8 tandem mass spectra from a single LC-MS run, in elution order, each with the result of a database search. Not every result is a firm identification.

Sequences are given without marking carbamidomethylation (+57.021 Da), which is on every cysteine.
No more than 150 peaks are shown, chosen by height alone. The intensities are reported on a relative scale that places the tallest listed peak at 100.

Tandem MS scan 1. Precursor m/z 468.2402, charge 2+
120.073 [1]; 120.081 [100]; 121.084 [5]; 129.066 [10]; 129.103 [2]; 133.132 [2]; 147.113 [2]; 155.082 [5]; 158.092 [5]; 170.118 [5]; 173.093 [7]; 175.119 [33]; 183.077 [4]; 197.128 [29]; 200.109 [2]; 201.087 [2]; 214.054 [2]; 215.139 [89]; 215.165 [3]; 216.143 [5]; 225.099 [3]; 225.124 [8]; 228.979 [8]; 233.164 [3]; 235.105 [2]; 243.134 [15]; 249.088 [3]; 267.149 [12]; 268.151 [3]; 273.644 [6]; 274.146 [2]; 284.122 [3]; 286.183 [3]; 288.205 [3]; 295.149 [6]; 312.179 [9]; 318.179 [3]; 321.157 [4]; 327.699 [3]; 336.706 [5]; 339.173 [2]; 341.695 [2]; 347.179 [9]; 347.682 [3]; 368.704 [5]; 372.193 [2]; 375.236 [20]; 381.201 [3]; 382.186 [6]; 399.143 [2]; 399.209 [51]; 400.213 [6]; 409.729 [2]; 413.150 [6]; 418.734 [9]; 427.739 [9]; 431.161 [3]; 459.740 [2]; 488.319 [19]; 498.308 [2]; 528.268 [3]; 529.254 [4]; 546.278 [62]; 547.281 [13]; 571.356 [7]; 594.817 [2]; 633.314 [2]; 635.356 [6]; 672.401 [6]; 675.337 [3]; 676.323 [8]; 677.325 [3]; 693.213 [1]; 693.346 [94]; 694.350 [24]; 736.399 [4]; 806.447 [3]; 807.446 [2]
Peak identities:
120.08 immonium F
693.35 y_5
215.14 a_2
546.28 y_4
399.21 y_3
175.12 y_1
694.35 y_5 iso1
243.13 b_2
547.28 y_4 iso1
312.18 y_2
347.18 y_5 2+
676.32 y_5-NH3
225.12 b_2-H2O
273.64 y_4 2+
382.19 y_3-NH3
295.15 y_2-NH3
400.21 y_3 iso1
121.08 immonium F iso1
216.14 a_2 iso1
158.09 y_1-NH3
529.25 y_4-NH3
677.33 y_5-NH3 iso1
675.34 y_5-H2O
347.68 y_5 2+ iso1
528.27 y_4-H2O
225.10 SH internal
381.20 y_3-H2O
372.19 b_3-H2O
274.15 y_4 2+ iso1
Likeliest peptide: EIFFSHR (high)

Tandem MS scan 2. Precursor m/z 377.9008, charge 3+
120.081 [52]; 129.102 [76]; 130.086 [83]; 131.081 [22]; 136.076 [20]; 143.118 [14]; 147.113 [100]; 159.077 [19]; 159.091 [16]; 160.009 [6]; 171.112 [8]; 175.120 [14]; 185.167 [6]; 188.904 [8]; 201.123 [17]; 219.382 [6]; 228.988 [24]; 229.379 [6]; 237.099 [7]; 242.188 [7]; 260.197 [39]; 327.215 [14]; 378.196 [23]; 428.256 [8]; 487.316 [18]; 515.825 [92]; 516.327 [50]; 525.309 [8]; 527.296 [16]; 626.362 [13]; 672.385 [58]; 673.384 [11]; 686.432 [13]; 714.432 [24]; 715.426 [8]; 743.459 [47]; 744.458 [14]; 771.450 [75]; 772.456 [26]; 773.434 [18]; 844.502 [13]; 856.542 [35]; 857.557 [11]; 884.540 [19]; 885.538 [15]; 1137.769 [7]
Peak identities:
147.11 y_1
515.83 y_9 2+
130.09 y_1-NH3
129.10 y_1-H2O
120.08 immonium F
516.33 y_9 2+ iso1
260.20 y_2
131.08 a_2
159.08 b_2
773.43 b_7
487.32 y_8 2+
327.22 GIR internal
143.12 GI-CO internal
626.36 b_6
525.31 b_5
171.11 GI internal
242.19 y_2-H2O
Likeliest peptide: TGIRPTFVIK (very high)

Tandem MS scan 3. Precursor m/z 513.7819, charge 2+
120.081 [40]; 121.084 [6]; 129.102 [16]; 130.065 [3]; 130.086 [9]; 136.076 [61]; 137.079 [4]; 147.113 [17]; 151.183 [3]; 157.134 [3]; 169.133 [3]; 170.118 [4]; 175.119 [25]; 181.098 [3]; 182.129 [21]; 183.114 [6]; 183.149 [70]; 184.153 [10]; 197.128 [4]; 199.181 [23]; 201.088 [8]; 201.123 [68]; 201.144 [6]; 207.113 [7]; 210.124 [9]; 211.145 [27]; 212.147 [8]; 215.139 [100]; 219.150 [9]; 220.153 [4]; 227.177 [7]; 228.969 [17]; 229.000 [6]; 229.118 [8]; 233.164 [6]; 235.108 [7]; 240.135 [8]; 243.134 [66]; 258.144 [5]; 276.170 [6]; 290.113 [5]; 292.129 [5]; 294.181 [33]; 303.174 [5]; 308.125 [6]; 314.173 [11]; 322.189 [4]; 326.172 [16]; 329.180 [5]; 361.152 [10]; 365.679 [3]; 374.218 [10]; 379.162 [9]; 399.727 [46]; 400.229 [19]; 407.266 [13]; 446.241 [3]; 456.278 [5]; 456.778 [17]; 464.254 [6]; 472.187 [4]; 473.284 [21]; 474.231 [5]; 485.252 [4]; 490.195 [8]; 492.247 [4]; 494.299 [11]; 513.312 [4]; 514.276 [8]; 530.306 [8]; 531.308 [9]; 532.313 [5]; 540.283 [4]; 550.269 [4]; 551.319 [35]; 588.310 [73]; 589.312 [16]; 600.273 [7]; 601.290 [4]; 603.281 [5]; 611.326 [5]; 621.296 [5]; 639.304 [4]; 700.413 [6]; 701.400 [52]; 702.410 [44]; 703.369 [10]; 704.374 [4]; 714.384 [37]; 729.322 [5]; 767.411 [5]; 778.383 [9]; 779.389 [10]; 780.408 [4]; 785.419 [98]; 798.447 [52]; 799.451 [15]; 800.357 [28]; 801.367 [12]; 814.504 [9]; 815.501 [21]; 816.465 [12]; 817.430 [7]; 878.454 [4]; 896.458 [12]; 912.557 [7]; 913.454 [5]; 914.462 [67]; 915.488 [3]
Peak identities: none
Likeliest peptide: no reliable match

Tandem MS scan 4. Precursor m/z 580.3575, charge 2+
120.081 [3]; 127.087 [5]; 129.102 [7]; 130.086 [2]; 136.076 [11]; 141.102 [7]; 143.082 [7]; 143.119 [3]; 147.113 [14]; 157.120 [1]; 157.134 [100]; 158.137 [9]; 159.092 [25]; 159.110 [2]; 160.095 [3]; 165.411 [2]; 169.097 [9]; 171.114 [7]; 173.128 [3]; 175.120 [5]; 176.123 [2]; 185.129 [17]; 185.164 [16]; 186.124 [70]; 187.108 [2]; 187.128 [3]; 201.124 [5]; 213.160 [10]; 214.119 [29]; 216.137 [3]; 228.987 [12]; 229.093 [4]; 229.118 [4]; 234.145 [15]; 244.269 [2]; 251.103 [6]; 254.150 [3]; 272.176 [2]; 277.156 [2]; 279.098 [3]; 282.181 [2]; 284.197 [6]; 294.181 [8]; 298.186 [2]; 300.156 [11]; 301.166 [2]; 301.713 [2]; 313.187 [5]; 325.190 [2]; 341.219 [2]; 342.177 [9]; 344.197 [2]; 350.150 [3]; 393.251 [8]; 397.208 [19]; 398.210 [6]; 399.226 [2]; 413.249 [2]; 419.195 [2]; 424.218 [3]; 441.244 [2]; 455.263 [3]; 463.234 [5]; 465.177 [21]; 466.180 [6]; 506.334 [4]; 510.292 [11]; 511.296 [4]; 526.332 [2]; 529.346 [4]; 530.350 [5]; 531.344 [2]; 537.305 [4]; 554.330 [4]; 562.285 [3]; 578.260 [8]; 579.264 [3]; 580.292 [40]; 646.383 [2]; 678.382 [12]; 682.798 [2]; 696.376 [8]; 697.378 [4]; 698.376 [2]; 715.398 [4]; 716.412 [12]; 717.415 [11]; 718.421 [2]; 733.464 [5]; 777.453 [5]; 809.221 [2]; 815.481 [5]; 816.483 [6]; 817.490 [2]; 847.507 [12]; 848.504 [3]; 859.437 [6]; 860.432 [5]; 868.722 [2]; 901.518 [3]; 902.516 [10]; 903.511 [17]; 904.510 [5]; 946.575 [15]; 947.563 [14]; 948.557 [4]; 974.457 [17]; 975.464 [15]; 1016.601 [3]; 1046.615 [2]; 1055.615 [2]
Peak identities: none
Likeliest peptide: none found

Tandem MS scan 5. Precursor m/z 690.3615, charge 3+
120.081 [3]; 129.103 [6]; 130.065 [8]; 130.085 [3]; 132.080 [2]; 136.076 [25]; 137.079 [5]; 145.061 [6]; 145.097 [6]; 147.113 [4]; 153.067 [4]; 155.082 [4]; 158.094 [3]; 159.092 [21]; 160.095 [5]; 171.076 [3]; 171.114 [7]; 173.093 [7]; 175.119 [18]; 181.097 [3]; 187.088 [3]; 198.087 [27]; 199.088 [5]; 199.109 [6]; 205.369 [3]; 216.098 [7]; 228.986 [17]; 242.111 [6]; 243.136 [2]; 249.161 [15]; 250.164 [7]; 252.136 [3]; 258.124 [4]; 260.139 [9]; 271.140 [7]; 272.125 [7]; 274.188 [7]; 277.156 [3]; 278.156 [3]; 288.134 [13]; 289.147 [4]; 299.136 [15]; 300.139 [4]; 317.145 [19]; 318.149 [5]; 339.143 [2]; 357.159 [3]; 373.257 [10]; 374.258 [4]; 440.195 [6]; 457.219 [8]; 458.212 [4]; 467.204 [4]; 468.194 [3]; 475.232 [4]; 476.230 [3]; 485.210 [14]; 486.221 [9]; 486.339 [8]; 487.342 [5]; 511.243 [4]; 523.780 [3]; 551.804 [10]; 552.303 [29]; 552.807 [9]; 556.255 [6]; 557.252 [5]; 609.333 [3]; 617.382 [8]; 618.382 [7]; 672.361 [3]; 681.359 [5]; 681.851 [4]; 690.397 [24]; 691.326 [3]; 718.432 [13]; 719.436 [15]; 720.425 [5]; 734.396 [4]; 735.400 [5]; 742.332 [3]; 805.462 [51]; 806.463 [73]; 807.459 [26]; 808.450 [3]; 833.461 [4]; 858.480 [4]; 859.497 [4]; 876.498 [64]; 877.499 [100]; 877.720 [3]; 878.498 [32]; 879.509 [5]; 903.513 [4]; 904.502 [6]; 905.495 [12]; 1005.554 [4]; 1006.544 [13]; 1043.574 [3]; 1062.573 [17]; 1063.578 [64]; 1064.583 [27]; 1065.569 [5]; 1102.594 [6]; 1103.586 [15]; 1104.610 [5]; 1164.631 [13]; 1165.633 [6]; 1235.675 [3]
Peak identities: none
Likeliest peptide: no reliable match

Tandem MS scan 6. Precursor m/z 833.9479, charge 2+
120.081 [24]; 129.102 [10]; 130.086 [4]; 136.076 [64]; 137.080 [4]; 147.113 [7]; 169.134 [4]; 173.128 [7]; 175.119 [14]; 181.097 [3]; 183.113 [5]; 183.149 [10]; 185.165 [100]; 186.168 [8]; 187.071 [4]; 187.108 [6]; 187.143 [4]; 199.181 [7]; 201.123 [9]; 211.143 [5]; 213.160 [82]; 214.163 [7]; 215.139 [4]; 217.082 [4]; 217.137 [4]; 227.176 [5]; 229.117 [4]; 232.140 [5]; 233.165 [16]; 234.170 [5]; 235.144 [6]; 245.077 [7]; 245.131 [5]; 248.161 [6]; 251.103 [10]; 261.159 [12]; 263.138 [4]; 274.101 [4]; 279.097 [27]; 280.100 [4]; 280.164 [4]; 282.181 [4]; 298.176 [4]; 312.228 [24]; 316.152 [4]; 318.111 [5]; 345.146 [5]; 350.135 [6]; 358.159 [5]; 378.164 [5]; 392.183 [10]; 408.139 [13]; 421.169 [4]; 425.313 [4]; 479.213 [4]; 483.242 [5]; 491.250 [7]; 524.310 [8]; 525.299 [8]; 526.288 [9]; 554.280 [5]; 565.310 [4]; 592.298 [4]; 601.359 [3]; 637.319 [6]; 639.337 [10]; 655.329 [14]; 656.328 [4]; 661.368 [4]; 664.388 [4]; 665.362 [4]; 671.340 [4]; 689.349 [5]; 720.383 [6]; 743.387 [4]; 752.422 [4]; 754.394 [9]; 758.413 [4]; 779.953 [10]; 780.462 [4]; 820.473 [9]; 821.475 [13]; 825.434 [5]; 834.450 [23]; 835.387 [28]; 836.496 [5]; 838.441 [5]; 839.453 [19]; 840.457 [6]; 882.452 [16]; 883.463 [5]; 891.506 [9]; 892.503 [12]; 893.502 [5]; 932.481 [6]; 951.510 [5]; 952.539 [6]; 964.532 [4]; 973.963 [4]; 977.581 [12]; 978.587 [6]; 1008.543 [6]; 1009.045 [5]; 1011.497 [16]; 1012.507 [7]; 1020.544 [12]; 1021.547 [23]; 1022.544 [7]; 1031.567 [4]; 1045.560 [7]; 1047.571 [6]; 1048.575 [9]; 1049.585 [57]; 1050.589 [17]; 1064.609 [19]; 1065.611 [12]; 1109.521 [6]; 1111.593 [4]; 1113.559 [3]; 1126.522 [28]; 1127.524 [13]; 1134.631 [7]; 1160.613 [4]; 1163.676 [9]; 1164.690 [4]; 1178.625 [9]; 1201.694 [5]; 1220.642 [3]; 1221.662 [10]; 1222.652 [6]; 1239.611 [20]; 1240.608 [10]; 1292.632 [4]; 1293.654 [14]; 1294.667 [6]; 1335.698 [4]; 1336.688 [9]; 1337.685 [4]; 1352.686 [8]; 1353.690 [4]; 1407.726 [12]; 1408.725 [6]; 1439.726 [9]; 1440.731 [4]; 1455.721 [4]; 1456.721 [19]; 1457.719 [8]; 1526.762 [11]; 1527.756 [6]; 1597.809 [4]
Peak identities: none
Likeliest peptide: no peptide assigned
Part of the spectrum fits: LVYDEPISIDYLTK [z=2] - y_1 147.11, b_2 213.16, y_2 248.16, b_4 491.25, y_4 524.31, y_5 639.34, y_6 752.42, y_7 839.45, y_8 952.54, y_9 1049.59, y_10 1178.63, y_11 1293.65, y_12 1456.72

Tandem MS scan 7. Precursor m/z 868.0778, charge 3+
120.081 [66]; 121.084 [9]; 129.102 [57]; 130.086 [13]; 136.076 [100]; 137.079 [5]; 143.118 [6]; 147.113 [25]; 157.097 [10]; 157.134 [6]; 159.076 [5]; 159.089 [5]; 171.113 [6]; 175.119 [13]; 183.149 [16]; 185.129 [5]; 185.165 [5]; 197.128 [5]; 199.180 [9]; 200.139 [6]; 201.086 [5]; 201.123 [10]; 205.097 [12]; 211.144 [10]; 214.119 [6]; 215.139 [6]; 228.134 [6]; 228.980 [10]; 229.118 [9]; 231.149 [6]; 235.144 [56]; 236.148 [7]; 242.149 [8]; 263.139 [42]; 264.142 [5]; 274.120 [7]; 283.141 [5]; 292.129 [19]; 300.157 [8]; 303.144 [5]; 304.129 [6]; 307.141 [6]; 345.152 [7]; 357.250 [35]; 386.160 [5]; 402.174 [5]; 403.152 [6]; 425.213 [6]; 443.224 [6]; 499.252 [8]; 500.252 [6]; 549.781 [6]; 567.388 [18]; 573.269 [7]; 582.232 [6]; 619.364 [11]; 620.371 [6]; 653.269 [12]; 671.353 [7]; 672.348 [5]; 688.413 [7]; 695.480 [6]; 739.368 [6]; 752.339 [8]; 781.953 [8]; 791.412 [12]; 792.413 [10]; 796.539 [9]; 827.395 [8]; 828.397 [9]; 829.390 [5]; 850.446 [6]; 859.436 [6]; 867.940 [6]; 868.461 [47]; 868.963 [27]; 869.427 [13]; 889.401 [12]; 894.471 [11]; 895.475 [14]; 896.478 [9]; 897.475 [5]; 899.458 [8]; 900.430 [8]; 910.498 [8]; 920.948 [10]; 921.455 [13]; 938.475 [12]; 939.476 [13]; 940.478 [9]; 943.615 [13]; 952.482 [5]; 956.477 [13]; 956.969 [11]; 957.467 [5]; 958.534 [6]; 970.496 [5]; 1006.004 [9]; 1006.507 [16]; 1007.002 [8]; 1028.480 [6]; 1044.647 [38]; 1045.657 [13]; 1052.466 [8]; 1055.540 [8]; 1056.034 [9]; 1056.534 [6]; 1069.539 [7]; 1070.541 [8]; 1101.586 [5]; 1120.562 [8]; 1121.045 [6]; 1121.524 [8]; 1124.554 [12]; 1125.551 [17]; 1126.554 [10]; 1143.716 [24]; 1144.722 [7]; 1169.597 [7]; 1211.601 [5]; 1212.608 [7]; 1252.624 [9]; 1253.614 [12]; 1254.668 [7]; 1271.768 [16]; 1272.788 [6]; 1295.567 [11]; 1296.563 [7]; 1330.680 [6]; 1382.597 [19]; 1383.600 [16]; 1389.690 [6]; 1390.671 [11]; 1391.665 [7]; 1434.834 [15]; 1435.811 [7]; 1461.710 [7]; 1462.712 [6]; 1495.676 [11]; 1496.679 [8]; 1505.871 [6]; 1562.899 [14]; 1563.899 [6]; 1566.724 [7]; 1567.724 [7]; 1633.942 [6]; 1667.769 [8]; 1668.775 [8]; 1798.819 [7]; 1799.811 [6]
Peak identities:
136.08 immonium Y
129.10 y_1-H2O
235.14 a_2
263.14 b_2
147.11 y_1
1382.60 y_12
1383.60 y_12 iso1
130.09 y_1-NH3
889.40 y_8
653.27 y_6
1495.68 y_13
1052.47 y_9
1667.77 y_15
752.34 y_7
1668.78 y_15 iso1
1496.68 y_13 iso1
242.15 IAG internal
1566.72 y_14
1567.72 y_14 iso1
1798.82 y_16
236.15 a_2 iso1
1799.81 y_16 iso1
582.23 y_5
214.12 VGG internal
1028.48 y_19 2+
1330.68 b_15-H2O
307.14 y_2
159.09 immonium W
264.14 b_2 iso1
137.08 immonium Y iso1
Likeliest peptide: VYVGGATGVMTAIAGW(+15.99)YHVASGMCK (moderate) / VYVGGATGVM(+15.99)TAIAGWYHVASGMCK (very low)
Localization is not certain.

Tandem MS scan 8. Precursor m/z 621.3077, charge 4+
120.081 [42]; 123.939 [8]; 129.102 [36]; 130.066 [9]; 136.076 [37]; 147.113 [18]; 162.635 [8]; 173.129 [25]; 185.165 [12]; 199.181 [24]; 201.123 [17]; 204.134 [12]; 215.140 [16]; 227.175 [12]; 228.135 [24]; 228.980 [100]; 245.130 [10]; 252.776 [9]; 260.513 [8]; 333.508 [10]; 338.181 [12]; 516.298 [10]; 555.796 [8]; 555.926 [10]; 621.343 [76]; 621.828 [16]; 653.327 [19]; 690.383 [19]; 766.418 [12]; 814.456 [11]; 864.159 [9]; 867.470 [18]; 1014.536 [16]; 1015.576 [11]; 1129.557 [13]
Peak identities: none
Likeliest peptide: unassigned

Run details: Sample conditions: organism: Metallosphaera javensis and Candidatus Micrarchaeota ARM-1; material: whole cells; treatment: co-culture with symbiont ARM-1. Protein cleavage by trypsin. The instrument was Orbitrap Exploris 480, and the fragmentation method was HCD.